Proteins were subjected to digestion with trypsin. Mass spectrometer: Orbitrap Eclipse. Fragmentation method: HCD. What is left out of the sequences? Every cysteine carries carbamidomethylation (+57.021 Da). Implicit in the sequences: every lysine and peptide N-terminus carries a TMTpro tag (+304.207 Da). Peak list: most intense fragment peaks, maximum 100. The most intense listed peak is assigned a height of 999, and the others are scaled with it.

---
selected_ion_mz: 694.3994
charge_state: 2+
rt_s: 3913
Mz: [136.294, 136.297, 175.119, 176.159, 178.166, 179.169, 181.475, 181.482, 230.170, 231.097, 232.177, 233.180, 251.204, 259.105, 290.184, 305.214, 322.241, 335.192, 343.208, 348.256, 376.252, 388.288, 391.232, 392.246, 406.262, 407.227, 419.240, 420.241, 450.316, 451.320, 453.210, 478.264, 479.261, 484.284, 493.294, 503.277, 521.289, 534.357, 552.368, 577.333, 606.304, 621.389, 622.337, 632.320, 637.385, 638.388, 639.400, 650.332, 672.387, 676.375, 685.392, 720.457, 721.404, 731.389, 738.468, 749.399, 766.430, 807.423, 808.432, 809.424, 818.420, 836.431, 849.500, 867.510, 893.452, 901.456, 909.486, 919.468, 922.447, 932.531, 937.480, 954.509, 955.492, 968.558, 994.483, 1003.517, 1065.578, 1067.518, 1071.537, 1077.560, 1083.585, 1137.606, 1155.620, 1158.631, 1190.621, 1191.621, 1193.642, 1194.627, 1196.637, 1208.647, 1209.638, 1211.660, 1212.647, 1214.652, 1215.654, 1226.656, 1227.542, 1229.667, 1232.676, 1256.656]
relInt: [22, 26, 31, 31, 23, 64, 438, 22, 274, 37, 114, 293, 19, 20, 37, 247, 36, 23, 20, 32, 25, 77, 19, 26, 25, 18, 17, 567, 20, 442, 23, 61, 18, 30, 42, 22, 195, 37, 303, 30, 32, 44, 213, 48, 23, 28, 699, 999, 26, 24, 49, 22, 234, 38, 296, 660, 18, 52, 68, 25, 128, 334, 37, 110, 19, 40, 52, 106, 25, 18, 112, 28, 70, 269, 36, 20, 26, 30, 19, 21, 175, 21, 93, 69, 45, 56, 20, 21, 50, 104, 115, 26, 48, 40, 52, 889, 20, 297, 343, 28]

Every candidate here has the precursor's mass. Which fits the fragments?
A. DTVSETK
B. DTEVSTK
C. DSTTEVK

Candidate B. Counting the matched b and y ions gives 8 for A, 12 for B and 4 for C.

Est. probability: 0.99
Annotated peaks: int TE = 231.097, whole tag = 305.214, a1 = 392.246, b1 = 420.241, y1 = 451.320, a2 = 493.294, b2-H2O = 503.277, b2 = 521.289, y2-H2O = 534.357, y2 = 552.368, y3-H2O = 621.389, a3 = 622.337, b3-H2O = 632.320, y3 = 639.400, b3 = 650.332, precursor-H2O^2 = 685.392, y4-H2O = 720.457, a4 = 721.404, b4-H2O = 731.389, y4 = 738.468, b4 = 749.399, a5 = 808.432, b5-H2O = 818.420, b5 = 836.431, y5-H2O = 849.500, y5 = 867.510, a6 = 909.486, b6-H2O = 919.468, b6 = 937.480, y6 = 968.558